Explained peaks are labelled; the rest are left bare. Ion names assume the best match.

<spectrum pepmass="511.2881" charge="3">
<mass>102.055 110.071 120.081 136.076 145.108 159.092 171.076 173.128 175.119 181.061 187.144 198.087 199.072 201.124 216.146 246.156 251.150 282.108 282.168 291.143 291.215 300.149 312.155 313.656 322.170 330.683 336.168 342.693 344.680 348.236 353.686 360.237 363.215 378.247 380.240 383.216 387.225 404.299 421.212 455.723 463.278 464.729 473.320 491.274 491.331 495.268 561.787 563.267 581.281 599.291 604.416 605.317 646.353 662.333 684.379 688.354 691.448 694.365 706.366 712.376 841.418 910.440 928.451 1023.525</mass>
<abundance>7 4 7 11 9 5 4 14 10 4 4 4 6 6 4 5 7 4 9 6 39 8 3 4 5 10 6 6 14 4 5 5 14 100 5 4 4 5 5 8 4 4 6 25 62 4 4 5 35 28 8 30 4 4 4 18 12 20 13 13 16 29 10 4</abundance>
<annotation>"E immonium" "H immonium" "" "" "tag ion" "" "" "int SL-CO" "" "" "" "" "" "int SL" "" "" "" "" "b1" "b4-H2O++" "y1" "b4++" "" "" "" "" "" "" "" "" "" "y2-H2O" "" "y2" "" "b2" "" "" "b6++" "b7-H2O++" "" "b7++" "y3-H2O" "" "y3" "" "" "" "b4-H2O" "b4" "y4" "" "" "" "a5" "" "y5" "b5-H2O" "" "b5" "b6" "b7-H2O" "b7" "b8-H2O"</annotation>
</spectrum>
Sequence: [iTRAQ4plex]-HTESLESLLSK[iTRAQ4plex], probability 0.99
PTMs: an iTRAQ 4-plex tag on the N-terminus and an iTRAQ 4-plex tag on K11
Chemical formula: C61[13C]6H114N16[15N]2O22
Calculated monoisotopic mass: 1530.8497 Da
Explained intensity: 64%
Bonds covered: 9 of 10
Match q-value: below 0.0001
Protein: Cytoskeleton-associated protein 4 (Ckap4, Q8BMK4)
Organism: Mus musculus

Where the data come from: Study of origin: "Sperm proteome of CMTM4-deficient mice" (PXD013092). Sample species: Mus musculus. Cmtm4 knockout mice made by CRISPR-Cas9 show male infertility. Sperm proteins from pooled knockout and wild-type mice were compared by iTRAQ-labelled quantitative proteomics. The sample: material: sperm; itraq mix: Cmtm4 knockout and wild type. The peptides result from digestion with trypsin. The data come from Q Exactive.